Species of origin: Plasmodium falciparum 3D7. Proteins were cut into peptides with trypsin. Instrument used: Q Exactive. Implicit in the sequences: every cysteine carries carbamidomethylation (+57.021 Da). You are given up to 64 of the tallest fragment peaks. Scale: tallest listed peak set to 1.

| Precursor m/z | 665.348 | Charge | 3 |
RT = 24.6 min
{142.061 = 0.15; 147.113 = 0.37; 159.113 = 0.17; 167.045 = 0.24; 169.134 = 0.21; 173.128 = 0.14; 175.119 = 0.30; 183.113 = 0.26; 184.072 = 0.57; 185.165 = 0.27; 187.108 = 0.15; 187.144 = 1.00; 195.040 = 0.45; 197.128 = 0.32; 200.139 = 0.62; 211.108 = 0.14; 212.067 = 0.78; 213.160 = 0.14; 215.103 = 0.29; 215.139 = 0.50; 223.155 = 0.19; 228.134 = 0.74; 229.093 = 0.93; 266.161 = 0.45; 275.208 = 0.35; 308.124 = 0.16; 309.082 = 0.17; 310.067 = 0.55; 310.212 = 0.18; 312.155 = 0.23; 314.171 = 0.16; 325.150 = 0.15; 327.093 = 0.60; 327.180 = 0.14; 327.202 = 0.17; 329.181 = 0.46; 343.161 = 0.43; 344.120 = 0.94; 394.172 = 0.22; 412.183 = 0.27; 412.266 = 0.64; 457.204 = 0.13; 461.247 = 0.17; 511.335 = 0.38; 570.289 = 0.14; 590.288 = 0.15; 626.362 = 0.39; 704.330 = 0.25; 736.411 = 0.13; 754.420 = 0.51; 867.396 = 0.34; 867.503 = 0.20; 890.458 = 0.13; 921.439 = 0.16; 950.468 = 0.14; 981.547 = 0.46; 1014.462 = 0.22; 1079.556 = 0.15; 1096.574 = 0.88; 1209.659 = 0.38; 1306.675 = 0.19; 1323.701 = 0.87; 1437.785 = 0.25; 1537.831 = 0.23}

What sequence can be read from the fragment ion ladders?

The precursor ion (m/z 665.348, charge 3+) has a neutral mass of 1993.022 Da.

y ions, from the C-terminus, starting at water plus a proton (19.018):
y1 147.113: +128.095 = K
y2 275.208: +128.095 = K
y3 412.266: +137.058 = H
y4 511.335: +99.069 = V
y5 626.362: +115.027 = D
y6 754.420: +128.058 = Q
y7 867.503: +113.083 = L/I
y8 981.547: +114.044 = N
y9 1096.574: +115.027 = D
y10 1209.659: +113.085 = L/I
y11 1323.701: +114.042 = N
y13 1537.831: +214.130 = maybe L/I + T; order not shown
MH+ minus the last y ion: 456.20 = a stretch that the mass alone does not identify

b series (read from the N-terminus; start 1.007, a proton):
b2 229.093: +228.086 = maybe M + P, or N + N; order not shown
b3 344.120: +115.027 = D
b4 457.204: +113.084 = L/I

Sequence with mass gaps: <228.086>DL<214.130>NLDNLQDVHKK. Mass does not tell L from I, so L stands for either.

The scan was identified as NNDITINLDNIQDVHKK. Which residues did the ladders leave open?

Gap 228.086 -> NN (228.086)
Gap 214.130 -> TI (214.132)
Its calculated mass is 1993.023 Da, and the precursor gives 1993.022.

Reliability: 99%
Matched peaks:
ion	m/z
y1	147.113
y2	275.208
y3	412.266
y4	511.335
y5	626.362
y6	754.420
y7	867.503
y8	981.547
y9	1096.574
y10	1209.659
y11	1323.701
y13	1537.831
b2	229.093
b3	344.120
b4	457.204
y6-H2O	736.411
y9-NH3	1079.556
y11-NH3	1306.675
b2-NH3	212.067
b3-NH3	327.093
int(IT-CO)	187.144
int(IT-H2O)	197.128
int(IN-CO)	200.139
int(IT)	215.139
int(IN)	228.134
int(HK)	266.161
int(TIN)	329.181
int(NDI)	343.161
Likely also present: VDVFYNEATGGR, 2+, precursor 664.32. Ions: y1 175.119, b2 215.103, b3 314.171, y5 461.247, y6 590.288, y7 704.330, y8 867.396, y9 1014.462